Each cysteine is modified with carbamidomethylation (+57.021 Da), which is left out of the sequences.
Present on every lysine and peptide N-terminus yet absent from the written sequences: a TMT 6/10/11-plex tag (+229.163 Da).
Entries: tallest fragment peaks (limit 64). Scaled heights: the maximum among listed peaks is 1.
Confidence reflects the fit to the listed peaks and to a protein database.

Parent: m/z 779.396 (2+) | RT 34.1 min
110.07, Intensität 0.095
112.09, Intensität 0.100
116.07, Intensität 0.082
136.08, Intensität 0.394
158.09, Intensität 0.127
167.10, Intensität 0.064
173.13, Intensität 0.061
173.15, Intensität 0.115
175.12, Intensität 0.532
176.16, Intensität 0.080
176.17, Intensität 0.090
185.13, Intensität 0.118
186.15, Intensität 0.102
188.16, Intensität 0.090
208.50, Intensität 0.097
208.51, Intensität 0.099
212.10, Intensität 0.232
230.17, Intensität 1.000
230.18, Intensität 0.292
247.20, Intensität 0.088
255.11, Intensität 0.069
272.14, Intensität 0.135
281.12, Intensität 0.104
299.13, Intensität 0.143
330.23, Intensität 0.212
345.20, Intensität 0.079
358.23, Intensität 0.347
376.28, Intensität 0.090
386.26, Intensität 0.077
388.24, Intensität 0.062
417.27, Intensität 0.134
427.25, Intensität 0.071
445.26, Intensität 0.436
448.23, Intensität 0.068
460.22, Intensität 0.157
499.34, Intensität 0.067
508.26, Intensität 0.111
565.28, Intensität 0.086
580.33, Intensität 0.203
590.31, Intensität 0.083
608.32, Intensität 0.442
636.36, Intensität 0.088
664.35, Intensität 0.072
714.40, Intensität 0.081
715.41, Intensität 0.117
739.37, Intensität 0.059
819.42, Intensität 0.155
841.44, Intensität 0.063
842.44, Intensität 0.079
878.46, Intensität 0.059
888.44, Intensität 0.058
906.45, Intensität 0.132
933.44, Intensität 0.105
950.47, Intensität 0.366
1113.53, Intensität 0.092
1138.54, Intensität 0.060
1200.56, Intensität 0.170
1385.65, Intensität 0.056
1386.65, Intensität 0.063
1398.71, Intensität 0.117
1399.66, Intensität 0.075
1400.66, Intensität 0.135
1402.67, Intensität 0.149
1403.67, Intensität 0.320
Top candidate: QSYPNSYSLNR - high, 99%
PTMs: only the fixed ones
Share of listed intensity explained: 61%
Bond coverage: 6 of 10
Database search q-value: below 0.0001
Protein: Solute carrier family 35 member E1 (SLC35E1, Q96K37)
Precursor neutral mass: 1556.777 Da
Order taken from the database: P4-N5, Y7-N10
Fragment matches:
- 175.12: y1
- 739.37: y6
- 950.47: y8
- 1113.53: y9
- 1200.56: y10
- 358.23: b1
- 445.26: b2
- 608.32: b3
- 819.42: b5
- 906.45: b6
- 158.09: y1-NH3
- 272.14: y2-NH3
- 933.44: y8-NH3
- 427.25: b2-H2O
- 590.31: b3-H2O
- 888.44: b6-H2O
- 1138.54: b8-H2O
- 330.23: a1
- 417.27: a2
- 580.33: a3
- 878.46: a6
- 212.10: internal PN
- 281.12: internal PNS-H2O
- 299.13: internal PNS
- 112.09: imm R-NH3
- 136.08: imm Y
- 230.17: whole tag

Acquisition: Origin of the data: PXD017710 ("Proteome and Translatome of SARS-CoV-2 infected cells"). Source species: Homo sapiens. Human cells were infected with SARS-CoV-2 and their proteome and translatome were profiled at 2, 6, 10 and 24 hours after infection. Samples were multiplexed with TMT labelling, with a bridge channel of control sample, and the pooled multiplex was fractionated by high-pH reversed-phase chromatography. Sample conditions: run type: fraction series; material: cells; fraction: 2. Protease used: trypsin. Instrument and fragmentation method: Q Exactive HF, HCD.